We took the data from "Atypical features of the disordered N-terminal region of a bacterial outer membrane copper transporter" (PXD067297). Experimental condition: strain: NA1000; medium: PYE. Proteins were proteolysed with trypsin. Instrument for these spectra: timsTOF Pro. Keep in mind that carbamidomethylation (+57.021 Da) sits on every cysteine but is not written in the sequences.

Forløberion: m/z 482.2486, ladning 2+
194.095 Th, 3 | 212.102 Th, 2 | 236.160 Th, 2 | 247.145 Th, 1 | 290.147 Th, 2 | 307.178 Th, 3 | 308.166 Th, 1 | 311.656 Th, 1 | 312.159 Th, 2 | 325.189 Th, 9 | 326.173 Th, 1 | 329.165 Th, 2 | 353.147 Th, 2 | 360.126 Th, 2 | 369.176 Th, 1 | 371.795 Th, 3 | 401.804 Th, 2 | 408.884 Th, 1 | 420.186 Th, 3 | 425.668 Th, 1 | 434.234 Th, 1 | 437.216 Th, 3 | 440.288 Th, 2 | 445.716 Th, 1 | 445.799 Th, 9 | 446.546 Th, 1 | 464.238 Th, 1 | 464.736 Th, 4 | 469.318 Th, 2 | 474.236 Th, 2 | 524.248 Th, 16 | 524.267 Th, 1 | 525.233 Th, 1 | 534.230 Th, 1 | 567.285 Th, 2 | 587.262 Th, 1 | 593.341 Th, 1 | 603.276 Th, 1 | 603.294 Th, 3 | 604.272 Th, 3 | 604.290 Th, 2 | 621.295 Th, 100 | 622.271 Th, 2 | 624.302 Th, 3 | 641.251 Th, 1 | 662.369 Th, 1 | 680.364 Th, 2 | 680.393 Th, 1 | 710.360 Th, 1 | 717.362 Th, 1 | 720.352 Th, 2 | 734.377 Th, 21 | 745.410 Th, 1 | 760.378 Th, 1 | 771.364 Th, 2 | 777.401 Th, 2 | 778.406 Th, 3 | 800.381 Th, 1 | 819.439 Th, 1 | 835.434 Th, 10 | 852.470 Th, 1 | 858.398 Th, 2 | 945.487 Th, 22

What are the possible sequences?
QTIPSFDR
Reliability: confident

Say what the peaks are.
- y5, 621.295
- y4, 524.248
- y7, 835.434
- b3-H2O, 325.189
- y5-NH3, 604.272
- y3-NH3, 420.186
- y3, 437.216
- y5-H2O, 603.294
- y2, 290.147
- b7-H2O, 771.364
- b2-H2O, 212.102
- y6-NH3, 717.362
- b3-NH3, 326.173

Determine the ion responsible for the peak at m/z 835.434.
The signal at m/z 835.434 is annotated y7: the last 7 residues (TIPSFDR), charge 1+.

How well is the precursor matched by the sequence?
The calculated value is m/z 482.2483, and the resulting error is +0.5 ppm.